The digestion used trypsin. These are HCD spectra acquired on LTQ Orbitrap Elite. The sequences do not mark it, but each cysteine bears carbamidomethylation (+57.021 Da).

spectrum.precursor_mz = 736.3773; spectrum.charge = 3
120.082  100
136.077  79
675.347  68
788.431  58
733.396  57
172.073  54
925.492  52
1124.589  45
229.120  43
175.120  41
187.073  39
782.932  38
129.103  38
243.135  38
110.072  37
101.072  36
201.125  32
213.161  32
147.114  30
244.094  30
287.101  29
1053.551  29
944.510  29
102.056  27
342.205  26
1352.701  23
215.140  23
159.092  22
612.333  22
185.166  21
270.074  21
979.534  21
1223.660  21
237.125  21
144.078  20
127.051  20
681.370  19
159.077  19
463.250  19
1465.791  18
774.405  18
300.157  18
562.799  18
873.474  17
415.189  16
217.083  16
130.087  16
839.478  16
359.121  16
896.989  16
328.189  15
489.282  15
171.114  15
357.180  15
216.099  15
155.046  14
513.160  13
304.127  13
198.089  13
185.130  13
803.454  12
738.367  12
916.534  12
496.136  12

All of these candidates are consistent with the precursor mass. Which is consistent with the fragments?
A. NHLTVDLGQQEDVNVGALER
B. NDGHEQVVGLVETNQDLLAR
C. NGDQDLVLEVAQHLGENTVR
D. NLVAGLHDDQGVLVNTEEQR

Candidate C, NGDQDLVLEVAQHLGENTVR. Matched b and y ions per candidate: 1 for A, 2 for B, 19 for C and 1 for D.

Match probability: 99%
Annotation:
- 101.072: imm(Q)
- 102.056: imm(E)
- 110.072: imm(H)
- 144.078: a2
- 155.046: b2-NH3
- 159.077: internal-GE-CO
- 171.114: internal-VA
- 172.073: b2
- 175.120: y1
- 185.166: internal-LV-CO
- 187.073: internal-GE
- 198.089: internal-NT-H2O
- 201.125: internal-TV
- 213.161: internal-LV
- 215.140: internal-LE-CO
- 216.099: internal-NT
- 229.120: internal-DL
- 243.135: internal-LE
- 244.094: internal-DQ
- 270.074: b3-NH3
- 287.101: b3
- 300.157: internal-EVA
- 328.189: internal-DLV
- 342.205: internal-VLE
- 357.180: internal-QDL
- 359.121: internal-DQD
- 463.250: y8²⁺
- 489.282: y4
- 513.160: b5-NH3
- 562.799: y10²⁺
- 612.333: y11²⁺
- 675.347: y6
- 733.396: y13²⁺
- 782.932: y14²⁺
- 788.431: y7
- 839.478: y15²⁺
- 896.989: y16²⁺
- 925.492: y8
- 1053.551: y9
- 1124.589: y10
- 1223.660: y11
- 1352.701: y12
- 1465.791: y13